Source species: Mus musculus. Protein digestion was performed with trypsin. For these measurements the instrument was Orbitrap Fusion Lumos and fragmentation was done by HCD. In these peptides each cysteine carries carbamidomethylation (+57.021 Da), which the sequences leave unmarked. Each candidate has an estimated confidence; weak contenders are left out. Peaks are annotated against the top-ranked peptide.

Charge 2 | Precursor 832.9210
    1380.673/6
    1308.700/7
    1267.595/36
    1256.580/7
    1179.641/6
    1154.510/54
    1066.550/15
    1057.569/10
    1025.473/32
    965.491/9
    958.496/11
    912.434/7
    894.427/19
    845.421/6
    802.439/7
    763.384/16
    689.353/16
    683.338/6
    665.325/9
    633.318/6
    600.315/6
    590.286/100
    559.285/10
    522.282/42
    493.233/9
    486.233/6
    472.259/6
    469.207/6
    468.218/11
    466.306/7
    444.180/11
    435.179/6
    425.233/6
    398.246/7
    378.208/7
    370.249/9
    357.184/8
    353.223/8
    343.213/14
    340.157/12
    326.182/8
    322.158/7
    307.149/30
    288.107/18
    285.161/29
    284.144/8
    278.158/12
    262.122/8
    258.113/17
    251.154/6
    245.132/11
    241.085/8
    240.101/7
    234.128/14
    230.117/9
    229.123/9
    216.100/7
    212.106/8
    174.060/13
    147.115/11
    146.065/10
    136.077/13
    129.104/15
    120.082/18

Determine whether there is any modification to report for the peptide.
Modifications to report: none.

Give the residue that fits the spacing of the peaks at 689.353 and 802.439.
Delta = 113.086; match: leucine or isoleucine (L/I) (residue mass 113.084).

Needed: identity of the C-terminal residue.
K (lysine).

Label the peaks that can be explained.
y1: 147.115
y2: 307.149
y3: 493.233
y4: 590.286
y5: 689.353
y6: 802.439
y7: 965.491
y8: 1066.550
y9: 1179.641
y10: 1308.700
b2: 258.113
b3: 357.184
b4: 486.233
y1-H2O: 129.104
b2-H2O: 240.101
b2-NH3: 241.085
b3-NH3: 340.157
b4-H2O: 468.218
b4-NH3: 469.207
b6-NH3: 683.338
b7-H2O: 845.421
b8-H2O: 958.496
b9-H2O: 1057.569
a2: 230.117
int. ITY: 378.208
int. PWC: 444.180
immonium Y: 136.077

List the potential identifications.
QEVEITYLVPWCK (0.99)

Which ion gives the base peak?
m/z 590.286 = y4; the last 4 residues (PWCK), charge 1+.